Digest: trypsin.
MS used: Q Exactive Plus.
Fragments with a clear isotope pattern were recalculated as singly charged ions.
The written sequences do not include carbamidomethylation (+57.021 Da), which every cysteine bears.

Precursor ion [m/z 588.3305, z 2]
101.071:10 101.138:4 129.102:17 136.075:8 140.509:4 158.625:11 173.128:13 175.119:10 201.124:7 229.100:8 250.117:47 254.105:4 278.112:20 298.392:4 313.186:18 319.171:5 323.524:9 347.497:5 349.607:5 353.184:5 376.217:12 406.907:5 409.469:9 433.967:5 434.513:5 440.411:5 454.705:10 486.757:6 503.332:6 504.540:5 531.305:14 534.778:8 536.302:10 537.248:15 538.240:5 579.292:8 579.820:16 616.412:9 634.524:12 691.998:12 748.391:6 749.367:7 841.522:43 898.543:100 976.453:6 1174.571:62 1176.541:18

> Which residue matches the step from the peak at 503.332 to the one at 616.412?
Observed difference: 113.080. Matching residue: leucine or isoleucine (L/I). Residue mass: 113.084.

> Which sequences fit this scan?
NYGPQITVKR
Match probability: 99%

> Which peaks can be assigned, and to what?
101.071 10 imm Q
101.138 4 none
129.102 17 none
136.075 8 imm Y
140.509 4 none
158.625 11 none
173.128 13 int. TV-CO
175.119 10 y1
201.124 7 int. TV
229.100 8 none
250.117 47 a2
254.105 4 none
278.112 20 b2
298.392 4 none
313.186 18 none
319.171 5 none
323.524 9 none
347.497 5 none
349.607 5 none
353.184 5 none
376.217 12 none
406.907 5 none
409.469 9 none
433.967 5 none
434.513 5 none
440.411 5 none
454.705 10 none
486.757 6 none
503.332 6 y4
504.540 5 none
531.305 14 y9 2+
534.778 8 none
536.302 10 none
537.248 15 none
538.240 5 none
579.292 8 none
579.820 16 prec-NH3 2+
616.412 9 y5
634.524 12 none
691.998 12 none
748.391 6 none
749.367 7 none
841.522 43 y7
898.543 100 y8
976.453 6 none
1174.571 62 none
1176.541 18 none

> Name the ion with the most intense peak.
m/z 898.543 is y8: the last 8 residues (GPQITVKR), charge 1+.

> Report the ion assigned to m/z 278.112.
The ion observed at m/z 278.112 is b2. It represents the first 2 residues (NY), charge 1+.

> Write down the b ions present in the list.
b2.